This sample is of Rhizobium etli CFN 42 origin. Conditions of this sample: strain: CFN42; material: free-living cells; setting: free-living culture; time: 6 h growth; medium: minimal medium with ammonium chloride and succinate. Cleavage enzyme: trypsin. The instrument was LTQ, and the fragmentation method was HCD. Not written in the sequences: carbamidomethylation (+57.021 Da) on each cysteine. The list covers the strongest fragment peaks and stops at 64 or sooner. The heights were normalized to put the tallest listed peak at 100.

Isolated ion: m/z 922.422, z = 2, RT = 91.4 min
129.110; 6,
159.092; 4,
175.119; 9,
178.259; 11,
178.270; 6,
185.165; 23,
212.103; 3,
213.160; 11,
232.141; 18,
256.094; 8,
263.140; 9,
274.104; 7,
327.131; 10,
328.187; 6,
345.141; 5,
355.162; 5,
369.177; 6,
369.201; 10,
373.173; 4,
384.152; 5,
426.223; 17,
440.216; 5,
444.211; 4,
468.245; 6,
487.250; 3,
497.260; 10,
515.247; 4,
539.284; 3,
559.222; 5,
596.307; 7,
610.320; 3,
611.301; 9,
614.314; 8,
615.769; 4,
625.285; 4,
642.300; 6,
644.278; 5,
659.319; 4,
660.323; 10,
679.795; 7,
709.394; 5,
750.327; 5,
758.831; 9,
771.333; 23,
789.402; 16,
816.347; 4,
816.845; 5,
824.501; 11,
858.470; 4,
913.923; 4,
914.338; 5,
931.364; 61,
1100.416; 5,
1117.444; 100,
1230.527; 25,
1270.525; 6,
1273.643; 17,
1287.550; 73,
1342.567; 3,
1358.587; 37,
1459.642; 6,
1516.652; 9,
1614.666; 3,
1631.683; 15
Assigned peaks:
175.119	y1 +R
232.141	y2 +G
369.201	y3 +H
426.223	y4 +G
497.260	y5 +A
611.301	y6 +N
771.333	y7 +C
931.364	y8 +C
1117.444	y9 +W
559.222	y9(2+)
1230.527	y10 +L
615.769	y10(2+)
1287.550	y11 +G
644.278	y11(2+)
1358.587	y12 +A
679.795	y12(2+)
1459.642	y13 +T
1516.652	y14 +G
758.831	y14(2+)
1631.683	y15 +D
816.347	y15(2+)
213.160	b2 +VL
328.187	b3 +D
614.314	b7
914.338	y8-NH3
1100.416	y9-NH3
1270.525	y11-NH3
1614.666	y15-NH3
468.245	b5-H2O
539.284	b6-H2O
596.307	b7-H2O
709.394	b8-H2O
185.165	a2
256.094	int(DGT-H2O)
274.104	int(DGT)
345.141	int(DGTA)
159.092	imm W
816.845	y15(2+) iso1
Top candidate: VLDGTAGLWCCNAGHGR
P(correct): 0.99
Bonds covered: 15 of 16 | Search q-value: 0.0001 | Source protein: Probable beta-alanine-pyruvate aminotransferase protein (RHE_PF00434, Q2JYL2) | Residues: 48-64 | Protein's organism: Rhizobium etli | Stretches of unproven order: V1-L2